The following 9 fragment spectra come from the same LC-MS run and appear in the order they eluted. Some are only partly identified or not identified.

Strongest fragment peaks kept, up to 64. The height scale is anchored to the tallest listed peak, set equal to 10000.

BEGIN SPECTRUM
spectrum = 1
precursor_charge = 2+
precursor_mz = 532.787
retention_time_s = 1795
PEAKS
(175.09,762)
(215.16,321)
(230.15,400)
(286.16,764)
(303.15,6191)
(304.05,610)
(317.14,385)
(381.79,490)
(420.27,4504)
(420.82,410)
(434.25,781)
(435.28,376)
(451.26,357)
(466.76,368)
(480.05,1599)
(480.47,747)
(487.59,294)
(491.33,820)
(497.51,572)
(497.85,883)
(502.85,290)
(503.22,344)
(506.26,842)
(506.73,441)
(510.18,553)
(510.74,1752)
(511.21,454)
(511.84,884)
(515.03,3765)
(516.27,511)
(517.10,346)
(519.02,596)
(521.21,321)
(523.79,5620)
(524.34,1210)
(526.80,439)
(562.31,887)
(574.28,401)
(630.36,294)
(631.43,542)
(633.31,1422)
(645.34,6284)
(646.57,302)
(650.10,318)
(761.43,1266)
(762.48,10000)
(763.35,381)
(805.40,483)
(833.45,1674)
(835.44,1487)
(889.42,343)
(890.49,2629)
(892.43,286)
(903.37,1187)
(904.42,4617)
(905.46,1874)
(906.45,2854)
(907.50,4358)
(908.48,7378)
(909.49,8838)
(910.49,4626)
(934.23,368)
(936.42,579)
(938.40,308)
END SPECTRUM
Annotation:
175.09,y1
215.16,y2-NH3
286.16,y3-NH3
303.15,y3
420.27,b1
491.33,b2
503.22,y5
523.79,precursor-H2O++
562.31,b3
574.28,y6
633.31,b4
645.34,y7
762.48,b5
763.35,b5 M+1
805.40,a6
833.45,b6
890.49,b7
Candidate: (tmtpro)-DAAAEAGR - 95%
Molecular formula: C37[13C]7H74N12[15N]2O16
Share of listed intensity explained: 41%
Taxon: Streptomyces formicae

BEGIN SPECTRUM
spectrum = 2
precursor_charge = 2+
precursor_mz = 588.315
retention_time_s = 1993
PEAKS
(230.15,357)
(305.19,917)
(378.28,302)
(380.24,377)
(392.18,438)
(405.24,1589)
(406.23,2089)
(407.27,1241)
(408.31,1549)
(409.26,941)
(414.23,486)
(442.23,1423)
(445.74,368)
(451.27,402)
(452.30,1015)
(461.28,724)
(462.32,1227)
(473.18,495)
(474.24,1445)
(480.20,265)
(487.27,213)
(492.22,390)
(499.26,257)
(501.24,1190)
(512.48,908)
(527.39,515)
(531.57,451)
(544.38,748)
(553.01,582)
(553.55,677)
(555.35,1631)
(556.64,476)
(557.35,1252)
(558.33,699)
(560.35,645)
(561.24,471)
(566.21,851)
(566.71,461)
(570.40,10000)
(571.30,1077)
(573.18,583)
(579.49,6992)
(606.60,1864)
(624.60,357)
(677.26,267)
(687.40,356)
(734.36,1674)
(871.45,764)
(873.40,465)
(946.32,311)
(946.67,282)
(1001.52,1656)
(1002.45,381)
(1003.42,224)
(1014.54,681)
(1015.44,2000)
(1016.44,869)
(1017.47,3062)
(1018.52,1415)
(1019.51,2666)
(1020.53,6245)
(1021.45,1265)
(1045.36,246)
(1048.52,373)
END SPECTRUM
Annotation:
414.23,a1
442.23,b1
499.26,b2
501.24,b6++
579.49,precursor-H2O++
677.26,y5
687.40,b4
734.36,y6
873.40,b5
1001.52,b6
1002.45,b6 M+1
Candidate: (tmtpro)-HGTSWQR - 65%

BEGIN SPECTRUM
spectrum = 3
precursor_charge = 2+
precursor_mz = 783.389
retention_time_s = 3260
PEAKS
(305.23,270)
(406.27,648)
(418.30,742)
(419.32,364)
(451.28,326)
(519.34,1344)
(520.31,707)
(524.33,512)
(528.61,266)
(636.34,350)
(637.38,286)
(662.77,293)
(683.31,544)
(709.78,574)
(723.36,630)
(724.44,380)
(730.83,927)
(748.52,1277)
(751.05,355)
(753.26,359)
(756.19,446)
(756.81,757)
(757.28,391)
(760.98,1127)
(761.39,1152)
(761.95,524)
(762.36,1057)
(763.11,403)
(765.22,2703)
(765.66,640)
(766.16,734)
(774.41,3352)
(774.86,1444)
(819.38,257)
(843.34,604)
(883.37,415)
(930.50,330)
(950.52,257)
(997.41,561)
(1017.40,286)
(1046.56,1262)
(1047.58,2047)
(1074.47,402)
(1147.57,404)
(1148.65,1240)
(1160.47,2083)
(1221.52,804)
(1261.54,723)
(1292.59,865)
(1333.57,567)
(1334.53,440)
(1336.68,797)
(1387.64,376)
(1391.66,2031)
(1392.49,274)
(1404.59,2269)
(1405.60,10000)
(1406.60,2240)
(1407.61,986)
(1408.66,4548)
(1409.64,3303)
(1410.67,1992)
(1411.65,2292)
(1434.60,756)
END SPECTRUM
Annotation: -
Candidate: none found

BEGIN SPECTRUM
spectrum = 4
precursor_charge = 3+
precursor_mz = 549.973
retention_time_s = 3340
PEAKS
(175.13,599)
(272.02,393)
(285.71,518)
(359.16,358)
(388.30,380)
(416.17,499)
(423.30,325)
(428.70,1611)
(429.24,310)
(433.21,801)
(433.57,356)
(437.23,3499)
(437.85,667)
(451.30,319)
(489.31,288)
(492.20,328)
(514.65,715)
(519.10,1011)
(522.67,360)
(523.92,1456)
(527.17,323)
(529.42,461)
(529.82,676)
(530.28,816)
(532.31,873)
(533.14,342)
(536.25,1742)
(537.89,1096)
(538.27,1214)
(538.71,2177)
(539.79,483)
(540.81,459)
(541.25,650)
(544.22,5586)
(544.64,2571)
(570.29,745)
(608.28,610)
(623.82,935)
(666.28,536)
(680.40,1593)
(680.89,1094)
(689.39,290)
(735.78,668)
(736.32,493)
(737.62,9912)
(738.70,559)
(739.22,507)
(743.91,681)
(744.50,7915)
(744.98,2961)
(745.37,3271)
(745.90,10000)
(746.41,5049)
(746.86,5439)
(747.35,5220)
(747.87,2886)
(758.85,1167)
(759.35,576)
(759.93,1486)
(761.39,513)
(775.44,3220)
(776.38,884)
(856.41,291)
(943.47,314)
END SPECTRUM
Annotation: -
Candidate: unknown

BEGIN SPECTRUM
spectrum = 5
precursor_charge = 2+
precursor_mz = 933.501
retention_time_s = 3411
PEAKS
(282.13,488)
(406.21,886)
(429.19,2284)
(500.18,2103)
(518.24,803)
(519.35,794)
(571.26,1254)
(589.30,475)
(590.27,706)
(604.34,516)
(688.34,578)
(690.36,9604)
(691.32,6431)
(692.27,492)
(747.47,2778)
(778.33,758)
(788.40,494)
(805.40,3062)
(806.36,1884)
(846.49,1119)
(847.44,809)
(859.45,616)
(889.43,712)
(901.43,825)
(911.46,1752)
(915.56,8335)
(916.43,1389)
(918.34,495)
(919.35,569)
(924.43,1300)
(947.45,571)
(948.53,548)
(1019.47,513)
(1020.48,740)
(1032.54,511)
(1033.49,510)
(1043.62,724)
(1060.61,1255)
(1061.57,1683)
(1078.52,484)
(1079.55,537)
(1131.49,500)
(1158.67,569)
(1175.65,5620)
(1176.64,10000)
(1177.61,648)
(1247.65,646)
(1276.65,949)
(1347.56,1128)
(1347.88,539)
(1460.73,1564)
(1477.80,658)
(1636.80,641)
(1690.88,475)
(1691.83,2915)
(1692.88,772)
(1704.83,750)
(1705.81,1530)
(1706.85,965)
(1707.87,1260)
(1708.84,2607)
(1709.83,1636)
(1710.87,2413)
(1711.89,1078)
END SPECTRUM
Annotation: -
Candidate: no confident match

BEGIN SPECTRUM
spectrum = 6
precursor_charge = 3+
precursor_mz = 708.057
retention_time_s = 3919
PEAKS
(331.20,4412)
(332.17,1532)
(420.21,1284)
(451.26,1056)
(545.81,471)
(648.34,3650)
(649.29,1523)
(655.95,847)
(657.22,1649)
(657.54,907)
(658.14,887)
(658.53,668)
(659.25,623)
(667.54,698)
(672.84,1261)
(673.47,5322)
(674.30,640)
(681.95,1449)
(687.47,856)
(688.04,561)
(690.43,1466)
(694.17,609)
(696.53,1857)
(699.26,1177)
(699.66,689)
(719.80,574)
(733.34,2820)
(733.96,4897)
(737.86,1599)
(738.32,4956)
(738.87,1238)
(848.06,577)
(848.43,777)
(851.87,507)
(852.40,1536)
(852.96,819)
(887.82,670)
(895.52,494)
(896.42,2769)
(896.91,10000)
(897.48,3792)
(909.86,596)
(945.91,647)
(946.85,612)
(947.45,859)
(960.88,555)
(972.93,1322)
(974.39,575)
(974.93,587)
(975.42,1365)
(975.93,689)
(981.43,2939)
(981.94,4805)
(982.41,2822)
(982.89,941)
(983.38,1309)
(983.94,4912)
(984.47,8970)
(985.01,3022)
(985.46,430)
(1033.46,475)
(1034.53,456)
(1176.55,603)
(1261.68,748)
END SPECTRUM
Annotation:
331.20,y3
420.21,b1
648.34,b3
649.29,b3 M+1
657.22,y7
733.34,b8++
738.32,y12++
852.40,y14++
896.91,b12++
974.39,b14++
1033.46,b7
Candidate: (tmtpro)-DLDAAGWK(tmtpro)PGGDGVR - 80%

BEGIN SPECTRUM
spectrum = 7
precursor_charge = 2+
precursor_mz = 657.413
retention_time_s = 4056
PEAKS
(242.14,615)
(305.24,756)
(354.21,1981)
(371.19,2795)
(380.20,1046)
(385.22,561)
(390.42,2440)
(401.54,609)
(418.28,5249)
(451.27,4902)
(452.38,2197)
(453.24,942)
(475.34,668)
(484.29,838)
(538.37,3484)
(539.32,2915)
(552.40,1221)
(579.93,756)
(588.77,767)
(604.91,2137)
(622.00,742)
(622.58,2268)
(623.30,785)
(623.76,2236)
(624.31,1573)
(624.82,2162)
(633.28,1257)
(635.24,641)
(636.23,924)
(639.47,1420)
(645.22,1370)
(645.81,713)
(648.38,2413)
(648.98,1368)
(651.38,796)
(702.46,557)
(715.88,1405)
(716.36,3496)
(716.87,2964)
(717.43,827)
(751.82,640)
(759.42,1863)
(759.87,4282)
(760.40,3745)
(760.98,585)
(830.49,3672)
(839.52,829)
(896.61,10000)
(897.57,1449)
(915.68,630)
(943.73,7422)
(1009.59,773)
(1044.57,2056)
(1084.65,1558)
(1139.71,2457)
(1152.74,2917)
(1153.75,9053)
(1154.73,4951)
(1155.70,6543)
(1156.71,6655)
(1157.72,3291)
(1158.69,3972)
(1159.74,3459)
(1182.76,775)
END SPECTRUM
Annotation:
354.21,y3-NH3
371.19,y3
390.42,a1
418.28,b1
475.34,b2
484.29,y4
648.38,precursor-H2O++
759.42,b5
830.49,b6
839.52,y8
896.61,y9
897.57,y9 M+1
915.68,a7
943.73,b7
1139.71,b9
Candidate: (tmtpro)-IGGQVAIPVR - 80%

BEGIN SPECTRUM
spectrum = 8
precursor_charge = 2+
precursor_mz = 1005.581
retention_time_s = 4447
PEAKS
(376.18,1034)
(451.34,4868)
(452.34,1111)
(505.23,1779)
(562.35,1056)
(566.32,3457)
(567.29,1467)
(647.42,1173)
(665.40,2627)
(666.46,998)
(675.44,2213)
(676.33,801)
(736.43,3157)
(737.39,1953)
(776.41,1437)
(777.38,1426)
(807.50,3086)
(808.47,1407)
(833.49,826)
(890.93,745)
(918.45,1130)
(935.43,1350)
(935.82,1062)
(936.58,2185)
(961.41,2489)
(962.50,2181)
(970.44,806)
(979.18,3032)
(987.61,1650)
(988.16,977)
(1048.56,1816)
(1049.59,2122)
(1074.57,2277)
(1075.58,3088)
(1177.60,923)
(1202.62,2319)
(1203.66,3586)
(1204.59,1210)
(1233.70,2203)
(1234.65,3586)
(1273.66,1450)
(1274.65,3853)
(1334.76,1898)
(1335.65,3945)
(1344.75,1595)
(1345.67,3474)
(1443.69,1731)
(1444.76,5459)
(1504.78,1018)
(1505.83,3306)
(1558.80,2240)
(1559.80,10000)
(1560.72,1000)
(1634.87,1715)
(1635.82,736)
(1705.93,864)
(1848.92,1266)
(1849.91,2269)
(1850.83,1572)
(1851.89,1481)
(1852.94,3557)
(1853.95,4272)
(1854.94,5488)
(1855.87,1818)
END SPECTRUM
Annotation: -
Candidate: unidentified

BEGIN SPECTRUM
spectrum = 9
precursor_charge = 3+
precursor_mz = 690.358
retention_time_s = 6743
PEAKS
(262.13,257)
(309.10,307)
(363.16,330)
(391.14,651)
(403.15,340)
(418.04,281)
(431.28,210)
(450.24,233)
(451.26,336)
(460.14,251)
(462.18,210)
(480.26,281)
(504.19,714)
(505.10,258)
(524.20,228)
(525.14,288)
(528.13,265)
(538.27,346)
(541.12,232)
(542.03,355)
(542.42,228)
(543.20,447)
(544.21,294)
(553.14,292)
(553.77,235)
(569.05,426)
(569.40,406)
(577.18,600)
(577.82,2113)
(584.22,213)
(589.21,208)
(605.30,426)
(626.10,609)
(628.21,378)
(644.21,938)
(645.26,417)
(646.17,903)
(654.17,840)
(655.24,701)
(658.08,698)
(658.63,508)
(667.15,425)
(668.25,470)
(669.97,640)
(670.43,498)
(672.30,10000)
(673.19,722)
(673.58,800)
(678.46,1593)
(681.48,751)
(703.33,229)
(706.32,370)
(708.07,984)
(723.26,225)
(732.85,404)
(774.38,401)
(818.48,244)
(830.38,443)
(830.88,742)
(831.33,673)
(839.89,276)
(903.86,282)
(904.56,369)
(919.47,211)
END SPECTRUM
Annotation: -
Candidate: no confident match

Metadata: Sample origin: Streptomyces formicae. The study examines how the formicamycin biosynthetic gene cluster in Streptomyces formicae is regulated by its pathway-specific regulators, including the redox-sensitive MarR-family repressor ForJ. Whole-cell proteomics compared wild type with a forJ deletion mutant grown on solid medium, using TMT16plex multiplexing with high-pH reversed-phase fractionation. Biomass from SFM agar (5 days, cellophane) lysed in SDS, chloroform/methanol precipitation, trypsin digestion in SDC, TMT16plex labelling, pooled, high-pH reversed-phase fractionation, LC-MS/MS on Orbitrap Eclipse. Conditions of this sample: material: whole-cell biomass; medium: SFM agar; time: 5 days growth. Protease: trypsin. Measured on Orbitrap Eclipse (CID). Low-resolution MS/MS; allow 0.5 m/z on fragment masses.